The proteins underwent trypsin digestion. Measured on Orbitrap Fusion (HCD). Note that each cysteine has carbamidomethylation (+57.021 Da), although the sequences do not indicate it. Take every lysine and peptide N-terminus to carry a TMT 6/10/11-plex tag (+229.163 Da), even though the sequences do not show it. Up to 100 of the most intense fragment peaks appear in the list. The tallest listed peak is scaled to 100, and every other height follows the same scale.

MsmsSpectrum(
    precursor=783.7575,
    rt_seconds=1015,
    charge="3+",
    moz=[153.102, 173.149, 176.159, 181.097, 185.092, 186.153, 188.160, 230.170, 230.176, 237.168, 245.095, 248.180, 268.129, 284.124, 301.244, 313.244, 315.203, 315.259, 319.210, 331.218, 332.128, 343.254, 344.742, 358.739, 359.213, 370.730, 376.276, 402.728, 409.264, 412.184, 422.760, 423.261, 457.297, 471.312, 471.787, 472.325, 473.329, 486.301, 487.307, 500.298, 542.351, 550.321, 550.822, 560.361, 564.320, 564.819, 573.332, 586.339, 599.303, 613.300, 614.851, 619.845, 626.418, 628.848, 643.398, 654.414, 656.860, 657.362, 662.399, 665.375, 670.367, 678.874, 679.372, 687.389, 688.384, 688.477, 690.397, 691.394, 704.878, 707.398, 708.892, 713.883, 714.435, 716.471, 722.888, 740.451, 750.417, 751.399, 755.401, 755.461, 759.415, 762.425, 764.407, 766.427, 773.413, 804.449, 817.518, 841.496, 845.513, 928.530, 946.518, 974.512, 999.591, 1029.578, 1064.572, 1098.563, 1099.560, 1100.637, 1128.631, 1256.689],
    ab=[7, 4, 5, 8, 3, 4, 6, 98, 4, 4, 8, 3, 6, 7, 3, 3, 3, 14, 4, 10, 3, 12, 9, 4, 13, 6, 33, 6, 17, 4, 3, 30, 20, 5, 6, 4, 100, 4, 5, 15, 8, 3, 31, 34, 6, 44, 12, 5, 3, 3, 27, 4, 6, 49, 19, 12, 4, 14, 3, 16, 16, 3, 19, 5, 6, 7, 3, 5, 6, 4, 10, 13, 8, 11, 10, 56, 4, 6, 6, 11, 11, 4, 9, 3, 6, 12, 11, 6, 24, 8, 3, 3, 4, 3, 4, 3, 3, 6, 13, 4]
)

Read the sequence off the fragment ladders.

Taking the precursor at m/z 783.7575 with its charge of 3+, we get a neutral mass of 2348.251 Da.

Start at 19.018 (water plus a proton) and follow the y series from the C-terminus:
y1 376.276: +357.258 = K(+229.16)
y2 473.329: +97.053 = P
y3 560.361: +87.032 = S
y4 707.398: +147.037 = M(+15.99)
y5 804.449: +97.051 = P
From the last y ion up to MH+: 1544.81 = a gap of unknown composition

b series, N-terminal end first, starting from the mass of a proton (1.007):
b1 359.213: +358.206 = E with the terminal +229.16
b2 716.471: +357.258 = K(+229.16)
b3 845.513: +129.042 = E
b5 999.591: +154.078 = possibly G + P
b6 1128.631: +129.040 = E
b7 1256.689: +128.058 = Q

Joining the ladders at b 1256.689 and y 804.449: 289.13 = a gap of unknown composition

Combined: EKE(154.078 Da)EQ(289.13 Da)PM[Oxidation]SPK. These steps give only the mass of each gap.

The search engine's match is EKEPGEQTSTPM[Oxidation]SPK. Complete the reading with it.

Gap 154.078 -> PG (154.074)
Gap 289.13 -> TST (289.127)
Peptide mass: 2348.250 Da (calculated).

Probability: 99%
Fragment ions: 376.276 [y1], 473.329 [y2], 237.168 [y2^2], 560.361 [y3], 707.398 [y4], 804.449 [y5], 402.728 [y5^2], 359.213 [b1], 716.471 [b2], 358.739 [b2^2], 845.513 [b3], 423.261 [b3^2], 471.787 [b4^2], 999.591 [b5], 500.298 [b5^2], 1128.631 [b6], 564.819 [b6^2], 1256.689 [b7], 628.848 [b7^2], 679.372 [b8^2], 722.888 [b9^2], 773.413 [b10^2], 542.351 [y3-H2O], 643.398 [y4-CH4SO], 740.451 [y5-CH4SO], 370.730 [y5-CH4SO^2], 841.496 [y6-CH4SO], 928.530 [y7-CH4SO], 974.512 [y7-H2O], 1029.578 [y8-CH4SO], 619.845 [b7-H2O^2], 670.367 [b8-H2O^2], 713.883 [b9-H2O^2], 764.407 [b10-H2O^2], 331.218 [a1], 688.477 [a2], 817.518 [a3], 1100.637 [a6], 762.425 [p-CH4SO^3], 185.092 [internal SP], 245.095 [internal PM[Oxidation]], 284.124 [internal EPG], 332.128 [internal PM[Oxidation]S], 412.184 [internal PGEQ], 487.307 [internal KE], 230.170 [intact tag]